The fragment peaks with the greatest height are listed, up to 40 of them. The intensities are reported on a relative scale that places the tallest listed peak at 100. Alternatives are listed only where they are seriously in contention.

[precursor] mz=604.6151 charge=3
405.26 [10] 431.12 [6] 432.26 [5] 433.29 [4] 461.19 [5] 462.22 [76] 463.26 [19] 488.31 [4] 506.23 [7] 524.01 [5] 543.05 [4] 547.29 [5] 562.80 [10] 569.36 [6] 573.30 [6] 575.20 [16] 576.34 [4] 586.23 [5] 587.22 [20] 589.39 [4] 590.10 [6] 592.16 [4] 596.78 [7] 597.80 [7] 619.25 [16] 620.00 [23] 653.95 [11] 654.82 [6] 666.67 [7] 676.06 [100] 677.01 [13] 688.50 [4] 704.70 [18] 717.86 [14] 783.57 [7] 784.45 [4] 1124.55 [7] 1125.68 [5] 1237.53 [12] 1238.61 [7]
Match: DMMGAIFATDALLGN[Deamidated]DR [good, 95%]
Mods: deamidation on N15
Precursor mass error: +0.3 ppm
Explained intensity: 70%
Protein's organism: Eubacterium limosum
Explained peaks: 405.26 y3 +N[Deamidated]DR | 462.22 y4 +G | 575.20 y5 +L | 688.50 y6 +L | 524.01 y10²⁺ | 653.95 y12²⁺ +IF | 717.86 y14²⁺ +GA | 783.57 y15²⁺ +M | 506.23 b5 | 619.25 b6 +I | 1124.55 b11 | 562.80 b11²⁺ | 1237.53 b12 +L | 676.06 b13²⁺ +L | 704.70 b14²⁺ +G | 463.26 y4 iso1 | 576.34 y5 iso1 | 1125.68 b11 iso1 | 1238.61 b12 iso1

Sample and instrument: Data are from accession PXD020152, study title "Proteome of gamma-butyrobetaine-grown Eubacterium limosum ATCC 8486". Sample from Eubacterium limosum. Experimental condition: strain: ATCC 8486; genome: CP019962.1; material: cells; treatment: gamma-butyrobetaine as growth substrate; dose: 50 mM; medium: defined anaerobic low salt medium. Digest: trypsin. The measurements were made on Orbitrap Fusion. The fragment scans are low resolution (about ±0.5 m/z).